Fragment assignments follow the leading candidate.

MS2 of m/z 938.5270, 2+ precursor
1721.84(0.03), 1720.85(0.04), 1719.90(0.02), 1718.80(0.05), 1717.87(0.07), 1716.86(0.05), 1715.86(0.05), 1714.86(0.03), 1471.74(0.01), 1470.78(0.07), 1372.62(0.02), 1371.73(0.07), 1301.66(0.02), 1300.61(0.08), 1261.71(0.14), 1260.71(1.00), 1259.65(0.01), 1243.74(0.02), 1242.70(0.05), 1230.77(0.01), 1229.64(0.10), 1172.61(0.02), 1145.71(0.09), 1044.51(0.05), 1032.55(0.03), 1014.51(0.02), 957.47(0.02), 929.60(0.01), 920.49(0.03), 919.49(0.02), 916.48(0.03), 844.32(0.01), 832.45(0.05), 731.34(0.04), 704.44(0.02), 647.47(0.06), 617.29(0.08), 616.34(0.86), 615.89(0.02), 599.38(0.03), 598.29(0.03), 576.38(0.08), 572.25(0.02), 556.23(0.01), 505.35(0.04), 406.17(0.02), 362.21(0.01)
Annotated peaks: 616.34 (y6); 731.34 (y7); 1044.51 (y10); 1172.61 (y11); 1229.64 (y12); 1300.61 (y13); 1371.73 (y14); 1470.78 (y15); 406.17 (b1); 505.35 (b2); 576.38 (b3); 647.47 (b4); 704.44 (b5); 832.45 (b6); 919.49 (b7); 1032.55 (b8); 1145.71 (b9); 1260.71 (b10); 598.29 (y6-H2O); 1014.51 (b8-H2O); 1242.70 (b10-H2O); 617.29 (y6 isotope); 1230.77 (y12 isotope); 1261.71 (b10 isotope); 1301.66 (y13 isotope); 1372.62 (y14 isotope); 1471.74 (y15 isotope)
Matches:
- [+304.2071]-TVAAGQSLLDPATTAR | high, 99%
PTMs: a TMTpro tag on the N-terminus; Calculated monoisotopic mass: 1875.0386 Da; Precursor mass error: +0.4 ppm; Intensity explained: 84%; Bonds covered: 10 of 15; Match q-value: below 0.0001; Neutral mass: 1875.039 Da; Residues the ladder does not order: P11-R16

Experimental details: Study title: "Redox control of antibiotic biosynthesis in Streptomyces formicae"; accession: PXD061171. The sample derives from Streptomyces formicae. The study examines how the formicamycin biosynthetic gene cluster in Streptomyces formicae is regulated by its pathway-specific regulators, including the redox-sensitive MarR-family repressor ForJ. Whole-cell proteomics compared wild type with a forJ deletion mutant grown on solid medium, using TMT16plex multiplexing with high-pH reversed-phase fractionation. Experimental condition: material: whole-cell biomass; medium: SFM agar; time: 5 days growth. Digest: trypsin. Tandem mass spectra were obtained on Orbitrap Eclipse by means of CID fragmentation. Fragments were measured at unit resolution, so match them within 0.5 m/z.